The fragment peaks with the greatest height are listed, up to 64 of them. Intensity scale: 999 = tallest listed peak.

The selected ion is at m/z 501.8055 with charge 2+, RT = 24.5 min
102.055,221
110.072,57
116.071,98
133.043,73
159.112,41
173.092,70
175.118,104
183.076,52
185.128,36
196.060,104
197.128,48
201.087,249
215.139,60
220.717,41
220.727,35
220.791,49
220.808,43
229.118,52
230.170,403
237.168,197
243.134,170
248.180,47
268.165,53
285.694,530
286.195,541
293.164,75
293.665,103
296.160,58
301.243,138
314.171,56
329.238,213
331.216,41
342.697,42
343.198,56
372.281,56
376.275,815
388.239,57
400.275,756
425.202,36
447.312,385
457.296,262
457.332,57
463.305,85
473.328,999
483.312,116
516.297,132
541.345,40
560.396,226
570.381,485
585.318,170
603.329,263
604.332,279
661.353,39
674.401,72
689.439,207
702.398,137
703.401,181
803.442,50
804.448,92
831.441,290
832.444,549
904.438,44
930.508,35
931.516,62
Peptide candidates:
1. EAIELAK(tmt) | 98%
Modified residues: a TMT 6/10/11-plex tag on K7
Chemical formula: C42[13C]4H80N9[15N]O14
Error: +0.4 ppm
Matched intensity: 25%
Residues whose order the peaks leave open: E1-A2
Assigned peaks:
ion	m/z
y(1)	376.28
cleaved tag	230.17
y(2)	447.31
b(2)	201.09
y(3)	560.40
a(1)	102.06
y(4)	689.44
a(2)	173.09
b(3)-H2O	296.16
b(3)	314.17
b(2)-H2O	183.08
b(4)-H2O	425.20

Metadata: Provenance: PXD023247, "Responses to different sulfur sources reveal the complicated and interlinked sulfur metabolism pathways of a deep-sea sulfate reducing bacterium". Taxon: Oceanidesulfovibrio marinus. Sample details: run type: fraction series; strain: CS1; material: cells. Enzyme used for proteolysis: trypsin. Measured on Q Exactive Plus (HCD).